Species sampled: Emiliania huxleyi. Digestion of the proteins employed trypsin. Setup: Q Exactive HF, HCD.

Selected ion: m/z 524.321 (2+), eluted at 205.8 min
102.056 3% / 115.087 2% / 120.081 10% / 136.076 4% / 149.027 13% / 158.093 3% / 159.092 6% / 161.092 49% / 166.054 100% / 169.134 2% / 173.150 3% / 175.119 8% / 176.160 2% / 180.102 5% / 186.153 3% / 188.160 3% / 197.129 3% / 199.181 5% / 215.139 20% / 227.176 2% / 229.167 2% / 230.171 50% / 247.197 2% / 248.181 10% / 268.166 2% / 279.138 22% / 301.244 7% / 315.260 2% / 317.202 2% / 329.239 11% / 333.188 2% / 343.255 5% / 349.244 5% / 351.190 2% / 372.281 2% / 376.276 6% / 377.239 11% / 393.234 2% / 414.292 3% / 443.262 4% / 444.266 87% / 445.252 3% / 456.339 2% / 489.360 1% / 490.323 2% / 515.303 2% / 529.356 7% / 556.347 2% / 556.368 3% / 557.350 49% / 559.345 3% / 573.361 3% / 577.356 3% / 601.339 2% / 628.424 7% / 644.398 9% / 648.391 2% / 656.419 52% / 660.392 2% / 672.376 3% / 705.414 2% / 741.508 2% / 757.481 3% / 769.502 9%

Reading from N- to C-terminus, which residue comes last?
Methionine, i.e. M.

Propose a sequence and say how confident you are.
- [TMT6plex]-VDIVLLM[Oxidation], firm

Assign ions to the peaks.
166.054: y1+ +M[Oxidation]
279.138: y2+ +L
329.239: b1+ +[TMT6plex]-V
444.266: b2+ +D
557.350: b3+ +I
656.419: b4+ +V
769.502: b5+ +L
102.056: y1-CH4SO+
215.139: y2-CH4SO+
301.244: a1+
529.356: a3+
628.424: a4+
741.508: a5+
199.181: int. LL-CO
227.176: int. LL
230.171: tag ion

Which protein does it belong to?
Ribulose-phosphate 3-epimerase (RPE2, R1CZ77), residues 162 to 168.

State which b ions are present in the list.
b1, b2, b3, b4 and b5.

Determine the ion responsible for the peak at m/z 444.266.
The peak at m/z 444.266 comes from b2+, that is, the first 2 residues (VD), charge 1+.